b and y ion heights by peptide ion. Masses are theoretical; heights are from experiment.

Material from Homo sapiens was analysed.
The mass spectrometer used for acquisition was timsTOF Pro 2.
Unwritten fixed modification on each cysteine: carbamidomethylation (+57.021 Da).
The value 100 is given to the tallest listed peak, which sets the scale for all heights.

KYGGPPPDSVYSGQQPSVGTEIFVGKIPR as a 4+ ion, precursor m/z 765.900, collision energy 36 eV
(272.172, 50.78) [y2]
(385.256, 33.33) [y3]
(406.208, 60.30) [b4]
(408.758, 20.63) [y7 2+]
(450.217, 30.15) [b9 2+]
(465.300, 8.73) [y8 2+]
(499.751, 71.44) [b10 2+]
(503.261, 16.66) [b5]
(513.351, 24.60) [y4]
(570.372, 100.00) [y5]
(580.345, 49.19) [y10 2+]
(581.282, 27.78) [b11 2+]
(600.314, 16.66) [b6]
(608.856, 52.39) [y11 2+]
(624.798, 32.54) [b12 2+]
(653.309, 8.73) [b13 2+]
(658.390, 38.09) [y12 2+]
(669.441, 20.63) [y6]
(701.906, 45.24) [y13 2+]
(717.338, 30.15) [b14 2+]
(750.433, 57.13) [y14 2+]
(781.368, 19.84) [b15 2+]
(812.394, 29.37) [b8]
(814.462, 17.46) [y15 2+]
(816.509, 30.15) [y7]
(899.426, 57.96) [b9]
(907.002, 37.30) [y17 2+]
(929.593, 35.72) [y8]
(950.518, 34.13) [y18 2+]
(998.494, 34.91) [b10]
(1032.050, 38.89) [y19 2+]
(1058.636, 9.52) [y9]
(1161.557, 52.39) [b11]
(1216.705, 17.46) [y11]
(1231.140, 33.33) [y23 2+]
(1248.589, 7.93) [b12]
(1305.611, 8.73) [b13]
(1499.858, 7.93) [y14]
(1561.728, 23.80) [b15]

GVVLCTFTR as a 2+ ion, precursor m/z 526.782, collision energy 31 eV
(256.166, 66.31) [b3]
(423.235, 52.83) [y3]
(524.283, 52.83) [y4]
(684.313, 100.00) [y5]
(797.397, 77.54) [y6]
(896.466, 67.43) [y7]

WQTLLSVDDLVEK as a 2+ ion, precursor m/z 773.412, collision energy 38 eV
(276.155, 7.93) [y2]
(315.145, 72.22) [b2]
(375.224, 23.01) [y3]
(416.193, 73.83) [b3]
(488.308, 22.22) [y4]
(529.277, 37.30) [b4]
(603.335, 63.48) [y5]
(642.361, 64.31) [b5]
(718.362, 34.91) [y6]
(817.430, 69.82) [y7]
(904.462, 75.39) [y8]
(1017.546, 50.78) [y9]
(1130.630, 17.46) [y10]
(1231.678, 100.00) [y11]
(1359.737, 8.73) [y12]
(1399.710, 8.73) [b12]

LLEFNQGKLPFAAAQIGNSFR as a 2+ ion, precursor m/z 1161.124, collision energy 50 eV
(356.218, 60.01) [b3]
(503.286, 12.50) [b4]
(523.262, 13.75) [y4]
(580.284, 17.50) [y5]
(617.329, 41.26) [b5]
(693.368, 43.75) [y6]
(745.388, 15.00) [b6]
(802.409, 43.75) [b7]
(821.426, 13.75) [y7]
(892.464, 31.25) [y8]
(930.504, 100.00) [b8]
(963.501, 72.51) [y9]
(1034.538, 12.50) [y10]
(1043.588, 72.51) [b9]
(1181.606, 50.00) [y11]
(1278.659, 68.75) [y12]
(1391.743, 12.50) [y13]
(1519.838, 32.50) [y14]
(1576.859, 12.50) [y15]
(1628.880, 32.50) [b15]

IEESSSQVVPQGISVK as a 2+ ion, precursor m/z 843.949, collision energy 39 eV
(243.134, 13.78) [b2]
(246.181, 15.54) [y2]
(333.213, 11.28) [y3]
(372.177, 28.32) [b3]
(446.297, 12.78) [y4]
(459.209, 13.04) [b4]
(503.319, 13.78) [y5]
(546.241, 6.02) [b5]
(631.377, 3.26) [y6]
(633.273, 6.27) [b6]
(728.430, 100.00) [y7]
(761.331, 9.27) [b7]
(827.499, 13.54) [y8]
(860.400, 16.30) [b8]
(926.567, 8.02) [y9]
(959.468, 18.04) [b9]
(1054.625, 3.01) [y10]
(1056.521, 3.76) [b10]
(1141.658, 15.54) [y11]
(1228.690, 15.78) [y12]
(1241.601, 2.76) [b12]
(1315.722, 14.54) [y13]
(1444.764, 6.02) [y14]
(1540.785, 3.51) [b15]

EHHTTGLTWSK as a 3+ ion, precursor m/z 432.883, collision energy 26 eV
(234.145, 18.97) [y2]
(404.168, 41.38) [b3]
(420.224, 18.97) [y3]
(505.215, 37.94) [b4]
(515.769, 18.97) [y9 2+]
(521.272, 27.59) [y4]
(691.377, 100.00) [y6]
(792.425, 18.97) [y7]

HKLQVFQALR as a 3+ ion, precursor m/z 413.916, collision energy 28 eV
(266.161, 33.79) [b2]
(359.240, 100.00) [y3]
(487.299, 85.16) [y4]
(507.304, 14.87) [b4]
(606.372, 56.74) [b5]
(634.367, 90.53) [y5]
(861.494, 13.51) [y7]

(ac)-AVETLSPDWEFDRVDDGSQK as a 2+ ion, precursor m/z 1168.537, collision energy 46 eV
(419.225, 66.65) [y4]
(534.252, 39.99) [y5]
(556.298, 65.58) [b5]
(643.330, 25.56) [b6]
(649.279, 34.45) [y6]
(1170.531, 100.00) [b10]
(1481.666, 37.77) [y12]

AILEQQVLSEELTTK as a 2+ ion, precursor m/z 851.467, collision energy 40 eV
(248.160, 41.14) [y2]
(298.213, 25.54) [b3]
(349.208, 73.78) [y3]
(427.255, 39.01) [b4]
(462.292, 91.50) [y4]
(555.314, 7.09) [b5]
(591.335, 32.62) [y5]
(683.372, 29.79) [b6]
(720.377, 46.09) [y6]
(782.441, 7.09) [b7]
(807.409, 100.00) [y7]
(895.525, 20.57) [b8]
(920.494, 38.31) [y8]
(1019.562, 30.49) [y9]
(1111.599, 7.09) [b10]
(1147.620, 9.22) [y10]
(1240.642, 15.60) [b11]
(1275.679, 29.79) [y11]
(1353.726, 41.85) [b12]
(1404.722, 38.31) [y12]

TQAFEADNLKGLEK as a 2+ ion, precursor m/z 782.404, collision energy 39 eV
(230.114, 46.66) [b2]
(301.151, 41.33) [b3]
(389.239, 49.34) [y3]
(446.261, 49.34) [y4]
(448.219, 72.02) [b4]
(574.356, 39.99) [y5]
(577.262, 30.66) [b5]
(648.299, 50.68) [b6]
(916.510, 32.01) [y8]
(987.547, 13.33) [y9]
(990.453, 100.00) [b9]
(1116.589, 70.65) [y10]
(1263.658, 16.00) [y11]
(1334.695, 97.31) [y12]

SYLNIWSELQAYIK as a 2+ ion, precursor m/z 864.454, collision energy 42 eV
(251.103, 35.01) [b2]
(364.187, 45.00) [b3]
(423.260, 19.17) [y3]
(478.230, 100.00) [b4]
(494.297, 39.16) [y4]
(591.314, 19.17) [b5]
(622.356, 42.50) [y5]
(735.440, 31.67) [y6]
(864.425, 42.50) [b7]
(864.483, 21.67) [y7]
(951.515, 43.33) [y8]
(993.468, 16.66) [b8]
(1137.594, 40.84) [y9]
(1250.678, 48.34) [y10]
(1305.647, 36.67) [b11]
(1364.721, 11.66) [y11]
(1477.805, 16.66) [y12]

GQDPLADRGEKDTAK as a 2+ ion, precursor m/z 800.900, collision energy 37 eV
(218.150, 10.75) [y2]
(301.114, 11.83) [b3]
(319.198, 58.06) [y3]
(434.225, 38.72) [y4]
(511.251, 11.83) [b5]
(562.320, 47.31) [y5]
(582.288, 76.37) [b6]
(691.362, 46.24) [y6]
(697.315, 30.10) [b7]
(904.485, 100.00) [y8]
(1019.512, 66.65) [y9]
(1039.480, 50.54) [b10]
(1167.575, 35.47) [b11]
(1282.602, 40.87) [b12]
(1300.686, 30.10) [y12]
(1383.650, 12.90) [b13]
(1415.713, 25.81) [y13]

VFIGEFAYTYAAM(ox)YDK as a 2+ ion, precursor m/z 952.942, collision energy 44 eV
(247.144, 100.00) [b2]
(262.140, 8.15) [y2]
(360.228, 26.66) [b3]
(417.250, 18.52) [b4]
(425.203, 71.09) [y3]
(546.292, 9.63) [b5]
(572.238, 62.21) [y4]
(643.276, 35.55) [y5]
(693.361, 39.26) [b6]
(714.313, 63.72) [y6]
(764.398, 18.52) [b7]
(877.376, 24.44) [y7]
(978.424, 25.20) [y8]
(1141.487, 45.19) [y9]
(1212.524, 41.48) [y10]
(1262.609, 18.52) [b11]
(1359.593, 34.81) [y11]
(1480.682, 15.55) [b13]
(1488.635, 20.00) [y12]
(1545.657, 7.41) [y13]
(1658.741, 33.33) [y14]